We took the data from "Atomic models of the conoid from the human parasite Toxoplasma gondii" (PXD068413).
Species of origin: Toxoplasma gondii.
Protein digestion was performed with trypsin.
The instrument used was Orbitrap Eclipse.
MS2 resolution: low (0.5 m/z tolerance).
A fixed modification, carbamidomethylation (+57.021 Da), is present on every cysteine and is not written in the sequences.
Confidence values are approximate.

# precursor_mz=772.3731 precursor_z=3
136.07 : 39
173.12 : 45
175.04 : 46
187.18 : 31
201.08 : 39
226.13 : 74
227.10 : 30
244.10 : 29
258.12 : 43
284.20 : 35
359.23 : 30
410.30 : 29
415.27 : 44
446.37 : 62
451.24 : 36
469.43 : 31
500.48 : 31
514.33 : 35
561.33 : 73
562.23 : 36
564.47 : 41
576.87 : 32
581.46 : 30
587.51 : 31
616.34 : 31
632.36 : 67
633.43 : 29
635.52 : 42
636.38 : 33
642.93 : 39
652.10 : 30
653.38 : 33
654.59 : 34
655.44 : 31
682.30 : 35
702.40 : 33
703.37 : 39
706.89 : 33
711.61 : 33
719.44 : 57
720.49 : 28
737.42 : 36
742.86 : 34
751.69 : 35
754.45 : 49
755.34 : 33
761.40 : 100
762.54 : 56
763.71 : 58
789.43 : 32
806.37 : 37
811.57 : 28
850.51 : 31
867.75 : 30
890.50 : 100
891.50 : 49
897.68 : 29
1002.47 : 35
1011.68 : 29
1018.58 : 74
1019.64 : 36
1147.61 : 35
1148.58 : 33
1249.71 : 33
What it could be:
1. ENPQLATISLTEQEEADAAER [0.99]
Mods: none | Bonds covered: 12 of 20 | Organism: Toxoplasma gondii | Residues whose order the peaks leave open: E1-N2, P3-L5, I8-T11, A18-E20
Labelled peaks:
- 761.40: y(7)
- 890.50: y(8)
- 1018.58: y(9)
- 561.33: y(5)
- 632.36: y(6)
- 446.37: y(4)
- 762.54: y(7) M+1
- 891.50: y(8) M+1
- 754.45: b(7)
- 175.04: y(1)
- 451.24: b(4)-H2O
- 562.23: y(5) M+1
- 1019.64: y(9) M+1
- 1147.61: y(10)
- 653.38: b(6)
- 867.75: y(16)++
- 244.10: b(2)
- 633.43: y(6) M+1